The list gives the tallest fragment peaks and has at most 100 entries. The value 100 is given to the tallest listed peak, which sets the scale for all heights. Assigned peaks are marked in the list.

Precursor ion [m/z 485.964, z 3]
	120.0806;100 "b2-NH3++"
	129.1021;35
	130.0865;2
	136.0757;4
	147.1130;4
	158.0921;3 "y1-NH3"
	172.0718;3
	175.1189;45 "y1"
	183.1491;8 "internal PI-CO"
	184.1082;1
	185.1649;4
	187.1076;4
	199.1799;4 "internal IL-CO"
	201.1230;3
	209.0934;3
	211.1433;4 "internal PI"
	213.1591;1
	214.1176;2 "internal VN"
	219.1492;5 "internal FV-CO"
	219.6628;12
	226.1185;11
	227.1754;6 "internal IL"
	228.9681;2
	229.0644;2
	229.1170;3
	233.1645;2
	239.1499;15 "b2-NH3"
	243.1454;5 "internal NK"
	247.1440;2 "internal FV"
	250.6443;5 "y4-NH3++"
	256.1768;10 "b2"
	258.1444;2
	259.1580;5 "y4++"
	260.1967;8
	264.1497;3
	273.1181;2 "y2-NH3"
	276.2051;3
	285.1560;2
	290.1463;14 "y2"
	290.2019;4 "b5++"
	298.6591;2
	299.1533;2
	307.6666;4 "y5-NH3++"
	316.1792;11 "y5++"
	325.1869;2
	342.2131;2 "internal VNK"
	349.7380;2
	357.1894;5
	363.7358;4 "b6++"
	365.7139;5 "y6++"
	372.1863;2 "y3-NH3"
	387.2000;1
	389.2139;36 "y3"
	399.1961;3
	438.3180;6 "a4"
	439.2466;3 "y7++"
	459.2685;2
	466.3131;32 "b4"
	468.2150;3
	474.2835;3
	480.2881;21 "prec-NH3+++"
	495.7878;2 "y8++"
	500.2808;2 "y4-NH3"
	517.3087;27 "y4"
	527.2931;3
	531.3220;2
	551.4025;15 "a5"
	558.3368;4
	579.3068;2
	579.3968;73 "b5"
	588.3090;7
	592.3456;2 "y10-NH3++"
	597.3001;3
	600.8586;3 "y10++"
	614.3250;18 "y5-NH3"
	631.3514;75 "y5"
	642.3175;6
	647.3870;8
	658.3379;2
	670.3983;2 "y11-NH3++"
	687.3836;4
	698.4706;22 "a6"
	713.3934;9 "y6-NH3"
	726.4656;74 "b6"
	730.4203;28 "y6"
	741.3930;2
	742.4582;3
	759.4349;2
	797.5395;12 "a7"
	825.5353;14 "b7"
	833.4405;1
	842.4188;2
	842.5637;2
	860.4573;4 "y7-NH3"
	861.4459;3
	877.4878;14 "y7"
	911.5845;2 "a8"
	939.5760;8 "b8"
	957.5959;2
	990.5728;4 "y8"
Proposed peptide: VRPILFVNKVDR, 99%
PTMs: none
Bonds covered: 9 of 11
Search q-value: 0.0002
Residues whose order the peaks leave open: V1-R2, P3-I4

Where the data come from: Sample conditions: organism: Metallosphaera javensis and Candidatus Micrarchaeota ARM-1; material: whole cells; treatment: co-culture with symbiont ARM-1. Proteolysis was carried out with trypsin. Recorded with HCD fragmentation (instrument: Orbitrap Exploris 480).